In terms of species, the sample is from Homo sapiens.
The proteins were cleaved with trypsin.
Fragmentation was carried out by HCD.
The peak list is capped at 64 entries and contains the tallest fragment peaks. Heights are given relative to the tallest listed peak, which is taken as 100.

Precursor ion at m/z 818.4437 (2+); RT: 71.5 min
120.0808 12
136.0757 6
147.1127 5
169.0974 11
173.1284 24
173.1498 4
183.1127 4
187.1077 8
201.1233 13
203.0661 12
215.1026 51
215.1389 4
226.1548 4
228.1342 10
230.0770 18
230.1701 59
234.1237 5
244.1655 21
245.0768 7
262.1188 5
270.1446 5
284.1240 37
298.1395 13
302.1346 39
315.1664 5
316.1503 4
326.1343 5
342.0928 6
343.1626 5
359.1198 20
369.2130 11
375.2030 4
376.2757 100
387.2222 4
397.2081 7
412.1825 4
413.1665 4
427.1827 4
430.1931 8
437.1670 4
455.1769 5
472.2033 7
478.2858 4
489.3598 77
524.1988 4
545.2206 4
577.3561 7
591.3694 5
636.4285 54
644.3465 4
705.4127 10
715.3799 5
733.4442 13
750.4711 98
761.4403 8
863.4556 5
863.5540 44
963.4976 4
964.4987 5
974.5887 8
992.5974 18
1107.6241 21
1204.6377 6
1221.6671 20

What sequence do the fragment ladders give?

The precursor sits at m/z 818.4437 with charge 2+, so the neutral mass is 1634.873 Da.

The y series is read from the C-terminus and starts from water plus a proton (19.018):
y1 376.2757: +357.2579 = K(+229.16)
y2 489.3598: +113.0841 = L/I
y3 636.4285: +147.0687 = F
y4 750.4711: +114.0426 = N
y5 863.5540: +113.0829 = L/I
y6 992.5974: +129.0434 = E
y7 1107.6241: +115.0267 = D
y8 1221.6671: +114.0430 = N
Subtracting the last y ion from MH+: 414.21 = a gap (residues unknown)

The b ions, taken from the N-terminus, build up from a proton (1.007):
b2 215.1026: +214.0953 = a gap that could be D + V
b3 302.1346: +87.0320 = S

Across the two ladders, b 302.1346 to the complement of y 1221.6671: 113.09 = L/I

Combined: <214.0953>SLNDELNFLK[TMT6plex]. These steps give only the mass of each gap. Leu and Ile weigh the same, so both are written L.

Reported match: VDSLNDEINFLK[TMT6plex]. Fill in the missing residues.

VD weighs 214.095, for the gap of 214.0953.
Total: 1634.872 Da calculated, 1634.873 Da from the precursor.

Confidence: confident, 99%
Peak annotations: 120.0808 -> Imm-F | 173.1284 -> internal SL-CO | 183.1127 -> internal SL-H2O | 187.1077 -> a(2) | 201.1233 -> internal SL | 203.0661 -> internal DS | 215.1026 -> b(2) | 228.1342 -> internal LN | 230.0770 -> internal ND | 230.1701 -> tag ion | 234.1237 -> internal NF-CO | 245.0768 -> internal DE | 262.1188 -> internal NF | 284.1240 -> b(3)-H2O | 298.1395 -> internal DSL-H2O | 302.1346 -> b(3) | 315.1664 -> internal SLN | 316.1503 -> internal DSL | 343.1626 -> internal LND | 359.1198 -> internal NDE | 375.2030 -> internal INF | 376.2757 -> y(1) | 397.2081 -> b(4)-H2O | 430.1931 -> internal DSLN | 472.2033 -> internal LNDE | 489.3598 -> y(2) | 636.4285 -> y(3) | 733.4442 -> y(4)-NH3 | 750.4711 -> y(4) | 863.5540 -> y(5) | 974.5887 -> y(6)-H2O | 992.5974 -> y(6) | 1107.6241 -> y(7) | 1204.6377 -> y(8)-NH3 | 1221.6671 -> y(8)